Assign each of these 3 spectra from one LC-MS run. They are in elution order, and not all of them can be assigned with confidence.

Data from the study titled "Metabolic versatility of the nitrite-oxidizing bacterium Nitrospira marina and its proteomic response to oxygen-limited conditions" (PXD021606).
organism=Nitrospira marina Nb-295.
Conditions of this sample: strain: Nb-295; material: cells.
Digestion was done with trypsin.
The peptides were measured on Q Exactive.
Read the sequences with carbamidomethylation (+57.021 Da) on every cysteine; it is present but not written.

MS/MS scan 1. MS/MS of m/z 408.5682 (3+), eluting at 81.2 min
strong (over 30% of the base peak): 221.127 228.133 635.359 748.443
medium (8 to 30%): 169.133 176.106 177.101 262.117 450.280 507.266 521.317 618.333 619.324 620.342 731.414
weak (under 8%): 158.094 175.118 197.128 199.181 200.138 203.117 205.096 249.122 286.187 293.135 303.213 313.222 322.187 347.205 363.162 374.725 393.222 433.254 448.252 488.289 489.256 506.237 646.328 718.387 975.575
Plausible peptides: no confident match

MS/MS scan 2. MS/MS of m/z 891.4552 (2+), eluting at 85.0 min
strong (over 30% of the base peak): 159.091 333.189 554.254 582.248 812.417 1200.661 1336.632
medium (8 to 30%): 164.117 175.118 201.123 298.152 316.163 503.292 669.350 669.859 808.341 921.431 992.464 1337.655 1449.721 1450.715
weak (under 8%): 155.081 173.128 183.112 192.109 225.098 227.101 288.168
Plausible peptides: no peptide assigned

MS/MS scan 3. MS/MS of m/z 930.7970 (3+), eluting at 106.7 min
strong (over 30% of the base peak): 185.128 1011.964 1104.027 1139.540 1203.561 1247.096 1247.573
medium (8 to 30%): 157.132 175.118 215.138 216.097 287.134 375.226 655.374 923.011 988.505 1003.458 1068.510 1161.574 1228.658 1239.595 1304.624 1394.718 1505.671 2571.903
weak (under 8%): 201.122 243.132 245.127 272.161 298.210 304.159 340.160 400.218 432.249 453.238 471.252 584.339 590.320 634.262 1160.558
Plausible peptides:
  LAISQAAIPFVYGNYGDQNGVASGLSR, carrying a sodium ion in place of a proton (+21.982 Da) at an undetermined site (confidence 40%)
Peak identities: 157.13 a2, 175.12 y1, 185.13 b2, 201.12 internal IS, 216.10 internal SQ, 245.13 y2-NH3, 272.16 internal AIS, 287.13 internal SQA, 298.21 b3, 375.23 y3, 400.22 internal AISQ, 432.25 y4, 584.34 b6, 590.32 y6, 655.37 b7, 988.51 y10, 1003.46 y19-NH3++, 1011.96 y19++, 1068.51 y20++, 1104.03 y21++, 1139.54 y22++, 1203.56 y23++, 1247.10 y24++